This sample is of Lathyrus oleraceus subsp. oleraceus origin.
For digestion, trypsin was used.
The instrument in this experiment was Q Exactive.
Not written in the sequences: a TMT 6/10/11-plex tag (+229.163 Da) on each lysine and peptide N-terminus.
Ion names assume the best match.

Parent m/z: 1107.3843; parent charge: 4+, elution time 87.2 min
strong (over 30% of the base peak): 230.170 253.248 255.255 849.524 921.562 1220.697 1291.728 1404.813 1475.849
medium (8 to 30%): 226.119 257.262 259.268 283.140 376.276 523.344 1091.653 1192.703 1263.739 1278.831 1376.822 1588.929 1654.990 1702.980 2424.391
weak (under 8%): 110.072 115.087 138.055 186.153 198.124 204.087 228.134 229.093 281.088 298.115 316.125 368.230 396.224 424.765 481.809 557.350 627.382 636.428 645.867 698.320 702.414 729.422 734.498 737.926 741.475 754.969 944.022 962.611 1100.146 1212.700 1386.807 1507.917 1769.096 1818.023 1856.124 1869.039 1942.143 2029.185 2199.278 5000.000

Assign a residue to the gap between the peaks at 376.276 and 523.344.
A residue mass of 147.068, that of phenylalanine (F), matches the observed gap of 147.068.

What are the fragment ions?
198.124 [internal-PQ-CO]; 226.119 [internal-PQ]; 228.134 [internal-LN]; 229.093 [internal-NN]; 230.170 [cleaved tag]; 283.140 [internal-PQG]; 298.115 [internal-NNS-H2O]; 316.125 [internal-NNS]; 376.276 [y1]; 396.224 [internal-PQGL]; 481.809 [b4++]; 523.344 [y2]; 636.428 [y3]; 729.422 [b9-H2O++]; 734.498 [b2]; 849.524 [b3]; 921.562 [y6]; 944.022 [b13-NH3++]; 962.611 [b4]; 1091.653 [b5]; 1100.146 [y16++]; 1192.703 [a6]; 1212.700 [y18++]; 1220.697 [b6]; 1263.739 [a7]; 1278.831 [y7]; 1291.728 [b7]; 1376.822 [a8]; 1386.807 [b8-H2O]; 1404.813 [b8]; 1475.849 [b9]; 1507.917 [y9]; 1588.929 [b10]; 1654.990 [y10]; 1702.980 [b11]; 1942.143 [y13]; 2029.185 [y14]; 2199.278 [y16]; 2424.391 [y18]

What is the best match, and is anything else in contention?
* FKDLEEAIALNNSVPQGLSSSIFTQKPSTIFK (0.99)

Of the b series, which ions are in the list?
b2, b3, b4, b5, b6, b7, b8, b9, b10 and b11.

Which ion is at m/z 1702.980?
For m/z 1702.980, the assignment is b11: the first 11 residues (FKDLEEAIALN), charge 1+.

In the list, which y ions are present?
y1, y2, y3, y6, y7, y9, y10, y13, y14, y16 and y18.